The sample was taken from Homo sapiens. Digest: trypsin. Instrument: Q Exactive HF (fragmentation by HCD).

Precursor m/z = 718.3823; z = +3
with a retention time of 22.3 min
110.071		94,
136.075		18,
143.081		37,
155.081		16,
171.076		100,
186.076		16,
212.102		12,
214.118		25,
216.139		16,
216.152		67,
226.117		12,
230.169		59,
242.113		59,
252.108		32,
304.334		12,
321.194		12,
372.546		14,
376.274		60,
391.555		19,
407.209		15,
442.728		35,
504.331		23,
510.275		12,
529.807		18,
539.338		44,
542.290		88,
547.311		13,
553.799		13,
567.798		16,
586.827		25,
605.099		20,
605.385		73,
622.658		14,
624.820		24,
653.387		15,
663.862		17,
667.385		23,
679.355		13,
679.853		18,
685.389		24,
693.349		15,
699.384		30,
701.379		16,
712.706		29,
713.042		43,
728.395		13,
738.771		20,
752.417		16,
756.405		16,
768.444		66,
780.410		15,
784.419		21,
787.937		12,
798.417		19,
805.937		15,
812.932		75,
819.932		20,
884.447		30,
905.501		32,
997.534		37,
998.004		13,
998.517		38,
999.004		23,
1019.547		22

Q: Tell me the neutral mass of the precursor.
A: With 1.00728 as the proton mass, (m/z − 1.00728) × 3 = 2152.125 Da.

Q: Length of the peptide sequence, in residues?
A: The peptide has 14 residues.

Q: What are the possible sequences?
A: (+229.16)-SVMHEALHNHYTQK(+229.16), probability 0.99

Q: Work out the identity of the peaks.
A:
- y1 +K(+229.16), 376.274
- y2 +Q, 504.331
- y3 +T, 605.385
- y4 +Y, 768.444
- y5 +H, 905.501
- y6 +N, 1019.547
- y6++, 510.275
- b3 +(+229.16)-SVM, 547.311
- b5++ +HE, 407.209
- b6 +A, 884.447
- b6++, 442.728
- b7 +L, 997.534
- b8++ +H, 567.798
- b9++ +N, 624.820
- b10++ +H, 693.349
- precursor-NH3+++, 712.706
- H immonium, 110.071
- Y immonium, 136.075
- intact tag, 230.169
- precursor-NH3+++ isotope, 713.042

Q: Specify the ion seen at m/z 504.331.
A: The identity of the m/z 504.331 peak is y2: the last 2 residues (QK), charge 1+.